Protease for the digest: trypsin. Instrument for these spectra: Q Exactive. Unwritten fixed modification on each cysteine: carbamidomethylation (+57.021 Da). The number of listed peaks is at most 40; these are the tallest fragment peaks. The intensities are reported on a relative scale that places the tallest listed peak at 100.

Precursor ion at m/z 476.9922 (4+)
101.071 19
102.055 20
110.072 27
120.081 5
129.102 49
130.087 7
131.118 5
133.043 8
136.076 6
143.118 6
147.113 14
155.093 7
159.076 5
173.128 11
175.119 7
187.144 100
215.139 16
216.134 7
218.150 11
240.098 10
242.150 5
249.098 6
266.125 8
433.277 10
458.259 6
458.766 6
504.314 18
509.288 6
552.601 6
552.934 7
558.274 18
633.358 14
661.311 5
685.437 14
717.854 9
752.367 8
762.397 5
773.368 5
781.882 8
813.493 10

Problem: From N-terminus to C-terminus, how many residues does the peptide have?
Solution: The peptide is 16 residues long.

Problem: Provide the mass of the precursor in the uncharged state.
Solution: Neutral mass: 1903.940 Da; formula: (m/z − 1.00728) × 4.

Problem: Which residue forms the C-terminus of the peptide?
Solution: Lysine (K)

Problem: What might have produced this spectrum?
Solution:
* TLQQLRQDCEEASKAK [secure, 99%]

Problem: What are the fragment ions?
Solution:
y1 147.11
y2 218.15
y4 433.28
y5 504.31
y6 633.36
y7 762.40
y11^2 661.31
y12^2 717.85
y13^2 781.88
b2 215.14
y1-H2O 129.10
y1-NH3 130.09
y13-NH3^2 773.37
a2 187.14
internal-AS 159.08
internal-SK 216.13
internal-LQ 242.15
immonium Q 101.07
immonium E 102.06
immonium C(cam) 133.04

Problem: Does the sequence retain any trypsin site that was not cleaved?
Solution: Yes: after R6 and K14 (2 in all).

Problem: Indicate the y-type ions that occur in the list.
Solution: y1, y2, y4, y5, y6, y7, y11, y12 and y13.